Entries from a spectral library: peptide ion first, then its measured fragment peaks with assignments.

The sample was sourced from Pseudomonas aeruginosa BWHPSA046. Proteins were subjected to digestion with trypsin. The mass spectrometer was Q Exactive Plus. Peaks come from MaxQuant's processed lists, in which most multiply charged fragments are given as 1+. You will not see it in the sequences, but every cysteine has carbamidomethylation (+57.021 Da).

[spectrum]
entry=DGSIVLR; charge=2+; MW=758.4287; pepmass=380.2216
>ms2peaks
m/z 84.045: 567, m/z 84.082: 692, m/z 86.097: 10000 <immonium L/I>, m/z 88.040: 652 <a1>, m/z 97.835: 441, m/z 110.072: 1602, m/z 120.081: 4578, m/z 127.051: 989, m/z 127.087: 470, m/z 129.103: 925
m/z 130.087: 472, m/z 136.076: 432, m/z 143.118: 595, m/z 145.061: 1050 <a2>, m/z 147.113: 613, m/z 155.118: 571, m/z 158.093: 379 <y1-NH3>, m/z 173.056: 1042 <b2>, m/z 173.129: 779 <int SI-CO>, m/z 175.119: 2233 <y1>
m/z 177.103: 436, m/z 187.145: 588, m/z 199.181: 384, m/z 201.124: 817 <int SI>, m/z 209.104: 1276, m/z 219.149: 418, m/z 222.122: 598, m/z 240.170: 520, m/z 250.682: 461 <y4++>, m/z 260.088: 603 <b3>
m/z 288.203: 1465 <y2>, m/z 387.271: 5830 <y3>, m/z 413.196: 534, m/z 476.228: 887, m/z 500.259: 3220, m/z 500.353: 2091 <y4>, m/z 526.279: 1008, m/z 579.270: 547, m/z 587.388: 1749 <y5>, m/z 800.373: 806
Conf.: 0.95

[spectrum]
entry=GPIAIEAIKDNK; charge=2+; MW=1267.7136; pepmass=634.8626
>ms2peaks
m/z 101.072: 1553, m/z 110.072: 1357, m/z 120.081: 1573, m/z 127.050: 1399, m/z 127.087: 2588 <a2>, m/z 129.103: 2235 <y1-H2O>, m/z 136.076: 3975, m/z 155.081: 4553 <b2>, m/z 159.092: 1193, m/z 173.129: 1849
m/z 175.119: 2239, m/z 186.088: 1027, m/z 198.124: 2673, m/z 201.124: 1639, m/z 226.118: 1753, m/z 240.170: 1433 <a3>, m/z 246.156: 991, m/z 261.154: 1870 <y2>, m/z 268.166: 2469 <b3>, m/z 339.202: 2317 <b4>
m/z 376.185: 880 <y3>, m/z 504.274: 1500 <y4>, m/z 560.278: 6611, m/z 573.778: 1212, m/z 624.309: 6587, m/z 626.841: 1152, m/z 659.346: 1957, m/z 688.396: 1191 <y6>, m/z 723.376: 2174, m/z 762.336: 3005
m/z 817.441: 3760 <y7>, m/z 822.407: 1278, m/z 837.418: 6616, m/z 930.526: 3621 <y8>, m/z 938.467: 5146, m/z 1001.558: 3860 <y9>, m/z 1037.549: 1898, m/z 1047.525: 1864, m/z 1163.580: 10000, m/z 1170.535: 884
Conf.: 0.99

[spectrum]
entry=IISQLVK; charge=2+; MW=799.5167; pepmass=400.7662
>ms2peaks
m/z 69.071: 345, m/z 70.066: 115, m/z 72.082: 368 <immonium V>, m/z 84.081: 131 <immonium K-NH3>, m/z 86.097: 10000 <immonium L/I>, m/z 101.071: 119 <immonium Q>, m/z 129.103: 184 <y1-H2O>, m/z 130.086: 107 <y1-NH3>, m/z 147.113: 375 <y1>, m/z 159.092: 367
m/z 173.129: 244 <int IS-CO>, m/z 174.055: 152, m/z 175.119: 348, m/z 183.114: 217 <int IS-H2O>, m/z 197.129: 184, m/z 199.181: 2693 <a2>, m/z 201.123: 534 <int IS>, m/z 215.139: 210, m/z 216.098: 713 <int SQ>, m/z 227.175: 415 <b2>
m/z 229.118: 467, m/z 246.156: 197, m/z 246.181: 463 <y2>, m/z 263.624: 144, m/z 272.137: 159, m/z 329.182: 1565 <int ISQ>, m/z 343.209: 1925, m/z 359.266: 446 <y3>, m/z 374.214: 244, m/z 418.995: 1798
m/z 428.250: 248 <int SQLV>, m/z 442.266: 193 <b4>, m/z 458.237: 217, m/z 466.244: 183, m/z 487.316: 103, m/z 560.294: 375, m/z 571.320: 506, m/z 574.356: 3564 <y5>, m/z 686.346: 669, m/z 687.443: 1410 <y6>
Conf.: 0.99

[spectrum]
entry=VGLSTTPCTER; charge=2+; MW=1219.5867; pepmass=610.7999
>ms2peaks
m/z 86.097: 1006 <immonium L/I>, m/z 91.058: 267, m/z 129.102: 220 <a2>, m/z 146.814: 105, m/z 149.045: 208, m/z 157.097: 204 <b2>, m/z 167.056: 555, m/z 175.119: 271 <y1>, m/z 192.414: 102, m/z 221.085: 315
m/z 225.044: 190, m/z 239.095: 1410, m/z 241.094: 246, m/z 285.009: 781, m/z 299.060: 2233, m/z 332.151: 107, m/z 355.067: 10000, m/z 373.079: 356, m/z 415.036: 561, m/z 418.995: 146
m/z 419.997: 442, m/z 662.291: 1162 <y5>, m/z 719.314: 123, m/z 763.337: 133 <y6>, m/z 864.389: 528 <y7>, m/z 951.415: 1196 <y8>, m/z 964.406: 123, m/z 1121.532: 185 <y10>, m/z 1142.469: 106
Conf.: 0.99

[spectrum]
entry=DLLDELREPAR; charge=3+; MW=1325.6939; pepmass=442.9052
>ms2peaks
m/z 97.834: 409, m/z 110.072: 529, m/z 114.092: 484, m/z 120.081: 627, m/z 136.076: 410, m/z 158.093: 366 <y1-NH3>, m/z 159.093: 376, m/z 167.056: 628, m/z 175.120: 1155 <y1>, m/z 183.114: 306
m/z 185.129: 479, m/z 201.124: 5254 <a2>, m/z 213.125: 314, m/z 221.086: 854, m/z 223.170: 232, m/z 224.174: 351, m/z 227.439: 183, m/z 229.120: 1106 <b2>, m/z 239.095: 3040, m/z 255.137: 261
m/z 263.083: 246, m/z 296.162: 338, m/z 298.206: 187, m/z 299.064: 565, m/z 343.208: 551 <y3>, m/z 355.069: 394, m/z 359.028: 395, m/z 371.224: 966 <y6++>, m/z 417.221: 240, m/z 427.075: 1337
m/z 431.228: 220, m/z 472.293: 466, m/z 571.360: 225, m/z 666.937: 241, m/z 743.439: 290, m/z 870.480: 2815 <y7>, m/z 902.561: 223, m/z 985.504: 3867 <y8>, m/z 1098.591: 10000 <y9>, m/z 1149.048: 241
Conf.: 0.99

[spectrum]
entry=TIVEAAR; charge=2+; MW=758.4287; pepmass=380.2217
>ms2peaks
m/z 70.066: 1604, m/z 72.082: 4612 <immonium V>, m/z 74.061: 551 <a1>, m/z 84.045: 505 <immonium E-H2O>, m/z 84.081: 649, m/z 86.097: 4941 <immonium L/I>, m/z 101.071: 862, m/z 102.055: 435 <immonium E>, m/z 127.087: 364, m/z 129.103: 453
m/z 142.123: 231, m/z 143.118: 554, m/z 155.082: 239, m/z 157.134: 891, m/z 158.093: 244 <y1-NH3>, m/z 169.134: 235, m/z 175.119: 2058 <y1>, m/z 185.128: 647, m/z 185.165: 500, m/z 187.144: 10000 <a2>
m/z 199.181: 575, m/z 200.108: 254, m/z 201.123: 367, m/z 215.139: 1715 <b2>, m/z 288.203: 520, m/z 300.164: 303 <y3-NH3>, m/z 317.193: 1301 <y3>, m/z 374.215: 246, m/z 387.271: 270, m/z 399.210: 798
m/z 446.236: 2057 <y4>, m/z 450.238: 318, m/z 475.263: 992, m/z 533.230: 1078, m/z 545.304: 8711 <y5>, m/z 574.331: 909, m/z 599.322: 332, m/z 646.311: 421, m/z 658.385: 371 <y6>, m/z 996.523: 1351
Conf.: 0.98